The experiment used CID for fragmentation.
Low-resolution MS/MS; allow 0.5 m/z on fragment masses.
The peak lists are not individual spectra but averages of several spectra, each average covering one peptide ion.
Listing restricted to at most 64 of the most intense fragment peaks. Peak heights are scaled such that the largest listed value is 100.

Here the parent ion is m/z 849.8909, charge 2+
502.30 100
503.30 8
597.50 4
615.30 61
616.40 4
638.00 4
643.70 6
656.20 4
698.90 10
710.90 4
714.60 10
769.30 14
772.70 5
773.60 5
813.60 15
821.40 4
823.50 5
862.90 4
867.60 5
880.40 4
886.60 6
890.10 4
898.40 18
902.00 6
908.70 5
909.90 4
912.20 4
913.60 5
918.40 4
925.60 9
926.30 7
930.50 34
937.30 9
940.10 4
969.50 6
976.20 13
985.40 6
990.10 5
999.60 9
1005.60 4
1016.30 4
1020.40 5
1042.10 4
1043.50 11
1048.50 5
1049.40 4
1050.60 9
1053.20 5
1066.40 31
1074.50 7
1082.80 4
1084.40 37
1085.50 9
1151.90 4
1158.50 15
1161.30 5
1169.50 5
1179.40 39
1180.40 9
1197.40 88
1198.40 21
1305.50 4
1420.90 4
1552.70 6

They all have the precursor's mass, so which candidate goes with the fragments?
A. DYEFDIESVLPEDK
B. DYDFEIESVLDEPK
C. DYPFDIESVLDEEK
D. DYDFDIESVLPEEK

D - DYDFDIESVLPEEK.

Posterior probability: 99%
Fragment matches: [(502.30, "y4"), (615.30, "y5 +L"), (714.60, "y6 +V"), (930.50, "y8 +ES"), (1043.50, "y9 +I"), (1158.50, "y10 +D"), (1305.50, "y11 +F"), (710.90, "y12^2 +D"), (656.20, "b5"), (769.30, "b6 +I"), (898.40, "b7 +E"), (985.40, "b8 +S"), (1084.40, "b9 +V"), (1197.40, "b10 +L"), (1552.70, "b13 +PEE"), (880.40, "b7-H2O"), (1066.40, "b9-H2O"), (1179.40, "b10-H2O"), (1169.50, "a10"), (503.30, "y4 M+1"), (616.40, "y5 M+1"), (1085.50, "b9 M+1"), (1180.40, "b10-H2O M+1"), (1198.40, "b10 M+1")]